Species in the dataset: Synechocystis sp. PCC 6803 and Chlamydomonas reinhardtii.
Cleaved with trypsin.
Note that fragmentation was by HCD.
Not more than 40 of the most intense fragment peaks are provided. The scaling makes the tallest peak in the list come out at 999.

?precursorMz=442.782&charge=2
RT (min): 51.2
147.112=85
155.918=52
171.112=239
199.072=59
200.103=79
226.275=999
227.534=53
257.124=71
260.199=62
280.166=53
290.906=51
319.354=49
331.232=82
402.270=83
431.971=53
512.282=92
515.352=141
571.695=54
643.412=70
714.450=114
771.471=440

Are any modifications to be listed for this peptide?
No, none.

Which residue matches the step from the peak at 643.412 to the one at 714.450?
With a residue mass of 71.037, alanine (A) matches the gap of 71.038.

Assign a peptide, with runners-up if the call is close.
LGAQIAALK
Est. probability: 99%

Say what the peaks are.
- 147.112: y1
- 260.199: y2
- 331.232: y3
- 402.270: y4
- 515.352: y5
- 643.412: y6
- 714.450: y7
- 771.471: y8
- 171.112: b2
- 200.103: internal AQ
- 257.124: internal GAQ

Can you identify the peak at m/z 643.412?
m/z 643.412 corresponds to y6, i.e. the last 6 residues (QIAALK), charge 1+.

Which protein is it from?
Uncharacterized protein (CHLRE_09g417200v5, A8J538, Chlamydomonas reinhardtii), residues 381 to 389 (other genes whose proteins hold it: 1).